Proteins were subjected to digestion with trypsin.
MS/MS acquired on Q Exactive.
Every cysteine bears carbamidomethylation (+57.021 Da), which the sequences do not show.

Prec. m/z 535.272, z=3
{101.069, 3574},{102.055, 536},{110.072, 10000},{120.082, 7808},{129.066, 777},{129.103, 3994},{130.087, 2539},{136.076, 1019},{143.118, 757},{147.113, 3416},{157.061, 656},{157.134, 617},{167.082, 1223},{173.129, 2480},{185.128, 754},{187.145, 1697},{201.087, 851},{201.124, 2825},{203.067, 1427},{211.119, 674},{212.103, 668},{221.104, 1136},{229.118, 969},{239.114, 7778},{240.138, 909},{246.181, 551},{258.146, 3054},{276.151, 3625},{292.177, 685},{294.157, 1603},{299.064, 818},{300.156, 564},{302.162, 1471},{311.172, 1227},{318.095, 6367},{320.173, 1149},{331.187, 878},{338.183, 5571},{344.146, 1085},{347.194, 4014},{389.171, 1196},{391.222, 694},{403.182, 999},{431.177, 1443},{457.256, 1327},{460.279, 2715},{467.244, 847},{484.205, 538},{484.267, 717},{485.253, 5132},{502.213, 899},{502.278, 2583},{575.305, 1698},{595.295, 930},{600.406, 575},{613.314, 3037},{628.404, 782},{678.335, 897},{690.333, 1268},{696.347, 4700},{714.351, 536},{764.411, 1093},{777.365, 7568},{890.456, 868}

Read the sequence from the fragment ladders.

Converting the precursor at m/z 535.272 (3+) to neutral mass gives 1602.794 Da.

The y ions, taken from the C-terminus, build up from water plus a proton (19.018):
y1 147.113: +128.095 = K
y3 347.194: +200.081 = a gap (could be A + E, in either order)
y4 460.279: +113.085 = L/I
y5 575.305: +115.026 = D
y6 690.333: +115.028 = D
y7 777.365: +87.032 = S
y8 890.456: +113.091 = L/I
Remaining mass between the last y ion and MH+: 713.35 = a gap that this step does not resolve

b ions in order from the N-terminus, measured from a proton (1.007):
b2 239.114: +238.107 = a gap (could be H + T, in either order)
b3 338.183: +99.069 = V
b4 485.253: +147.070 = F
b5 613.314: +128.061 = Q
b6 714.351: +101.037 = T

Partial sequence: {238.107}VFQTLSDDL{200.081}K. I and L are not distinguished.

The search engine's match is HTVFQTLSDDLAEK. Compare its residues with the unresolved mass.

238.107 = HT (calculated 238.107)
200.081 = AE (calculated 200.080)
Total: 1602.789 Da calculated, 1602.794 Da from the precursor.

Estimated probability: 0.99
Identified fragments: 110.07 immonium H, 120.08 immonium F, 239.11 b2, 777.37 y7, 318.10 SDD internal, 338.18 b3, 485.25 b4, 696.35 b6-H2O, 347.19 y3, 129.10 y1-H2O, 147.11 y1, 258.15 y2-H2O, 613.31 b5, 201.12 TV internal, 460.28 y4, 130.09 y1-NH3, 173.13 TV-CO internal, 575.31 y5, 431.18 LSDD internal, 203.07 SD internal, 457.26 a4, 690.33 y6, 320.17 b3-H2O, 221.10 b2-H2O, 344.15 DDL internal, 229.12 DL internal, 595.30 b5-H2O, 890.46 y8, 201.09 AE internal, 467.24 b4-H2O, 185.13 LA internal, 211.12 a2, 157.13 LA-CO internal, 300.16 DLA internal, 102.06 immonium E, 714.35 b6